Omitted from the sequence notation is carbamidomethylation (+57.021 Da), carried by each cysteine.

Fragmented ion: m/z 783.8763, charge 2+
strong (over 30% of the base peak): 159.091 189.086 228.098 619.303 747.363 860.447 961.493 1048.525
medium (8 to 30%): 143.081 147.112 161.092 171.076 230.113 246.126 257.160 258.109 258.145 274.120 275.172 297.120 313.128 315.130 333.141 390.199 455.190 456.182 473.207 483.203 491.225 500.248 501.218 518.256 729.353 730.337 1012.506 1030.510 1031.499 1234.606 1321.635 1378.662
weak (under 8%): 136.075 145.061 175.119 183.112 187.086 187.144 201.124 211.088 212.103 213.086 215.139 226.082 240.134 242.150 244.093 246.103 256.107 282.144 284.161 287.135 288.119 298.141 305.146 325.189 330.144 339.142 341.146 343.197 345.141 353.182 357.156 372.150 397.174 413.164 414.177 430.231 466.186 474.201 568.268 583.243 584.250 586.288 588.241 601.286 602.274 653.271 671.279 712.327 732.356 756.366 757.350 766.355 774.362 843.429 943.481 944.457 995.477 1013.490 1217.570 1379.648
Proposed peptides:
1. STGSWSTLQTQDQK, 99%
Mods: none; Formula: C65H103N19O26; Calculated monoisotopic mass: 1565.7322 Da; Precursor mass error: +3.8 ppm; Share of listed intensity explained: 70%; Backbone bonds with an ion: 12 of 13; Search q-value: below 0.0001; Organism: Zalophus californianus; Order not fixed by the main ion series: S1-T2
Fragment ions:
145.061	internal GS
147.112	y1
159.091	Imm-W
161.092	a2
171.076	b2-H2O
187.144	internal TL-CO
189.086	b2
212.103	internal QT-H2O
215.139	internal TL
228.098	b3-H2O
230.113	internal QT
242.150	internal LQ
244.093	internal QD
246.126	internal SW-CO
256.107	internal SW-H2O
257.160	y2-H2O
258.145	y2-NH3
274.120	internal SW
275.172	y2
305.146	a4
315.130	b4-H2O
325.189	internal TLQ-H2O
333.141	b4
343.197	internal TLQ
345.141	internal TQD
372.150	internal QDQ
390.199	y3
430.231	internal STLQ
500.248	y4-H2O
518.256	y4
588.241	b6-H2O
602.274	y5-NH3
619.303	y5
729.353	y6-H2O
730.337	y6-NH3
747.363	y6
843.429	y7-NH3
860.447	y7
943.481	y8-H2O
961.493	y8
1030.510	y9-H2O
1048.525	y9
1217.570	y10-NH3
1234.606	y10
1321.635	y11
1378.662	y12

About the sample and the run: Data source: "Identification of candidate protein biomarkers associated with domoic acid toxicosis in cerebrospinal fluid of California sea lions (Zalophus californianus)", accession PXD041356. organism=Zalophus californianus. Recorded for this sample: material: cerebrospinal fluid; setting: stranded animals in rehabilitation, collected post-mortem. Peptides were generated by digestion with trypsin. Instrument of acquisition: Orbitrap Fusion Lumos.